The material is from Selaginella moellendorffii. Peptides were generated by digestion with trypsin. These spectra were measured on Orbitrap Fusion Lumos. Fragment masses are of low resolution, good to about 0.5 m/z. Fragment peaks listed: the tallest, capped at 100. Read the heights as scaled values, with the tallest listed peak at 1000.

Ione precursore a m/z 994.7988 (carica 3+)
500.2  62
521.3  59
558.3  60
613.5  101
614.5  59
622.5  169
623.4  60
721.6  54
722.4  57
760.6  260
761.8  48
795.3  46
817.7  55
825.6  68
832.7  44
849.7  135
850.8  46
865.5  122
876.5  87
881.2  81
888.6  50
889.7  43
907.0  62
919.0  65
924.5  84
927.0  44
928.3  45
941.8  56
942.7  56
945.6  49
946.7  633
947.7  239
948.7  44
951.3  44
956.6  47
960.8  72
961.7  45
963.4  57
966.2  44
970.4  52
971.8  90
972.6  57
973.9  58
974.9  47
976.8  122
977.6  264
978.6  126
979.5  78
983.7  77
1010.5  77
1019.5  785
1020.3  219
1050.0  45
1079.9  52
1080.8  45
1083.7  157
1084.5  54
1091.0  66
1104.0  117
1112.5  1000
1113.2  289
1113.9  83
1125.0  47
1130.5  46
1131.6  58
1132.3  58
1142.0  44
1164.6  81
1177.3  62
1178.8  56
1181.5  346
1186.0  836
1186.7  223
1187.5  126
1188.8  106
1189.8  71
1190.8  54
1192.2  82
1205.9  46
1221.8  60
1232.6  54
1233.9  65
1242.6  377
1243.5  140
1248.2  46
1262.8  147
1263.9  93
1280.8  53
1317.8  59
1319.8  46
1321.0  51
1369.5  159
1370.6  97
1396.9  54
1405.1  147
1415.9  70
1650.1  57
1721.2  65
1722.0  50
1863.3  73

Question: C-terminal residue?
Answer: The residue is arginine (R).

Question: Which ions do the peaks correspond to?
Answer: 613.5 b6 | 622.5 y5 | 623.4 y5 13C | 721.6 y6 | 760.6 b7 | 761.8 b7 13C | 817.7 b8 | 825.6 b16^2+ | 849.7 y7 | 850.8 y7 13C | 946.7 b9 | 947.7 b9 13C | 977.6 y8 | 978.6 y8 13C | 1083.7 y20^2+ | 1181.5 b23^2+ | 1186.0 y22^2+ | 1188.8 y10-17 | 1189.8 y10-17 13C | 1205.9 y10 | 1262.8 y11 | 1263.9 y11 13C | 1319.8 b12 | 1369.5 b26^2+ | 1405.1 b27^2+

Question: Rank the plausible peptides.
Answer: AAEEVIFGEPEM[+15.9949]TTGAAGDLQQVTQM[+15.9949]AR - 0.99

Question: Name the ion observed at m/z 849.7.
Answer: You are looking at y7 at m/z 849.7, which corresponds to the last 7 residues (QVTQMAR), charge 1+.

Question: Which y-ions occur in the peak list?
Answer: y5, y6, y7, y8, y10, y11, y20 and y22.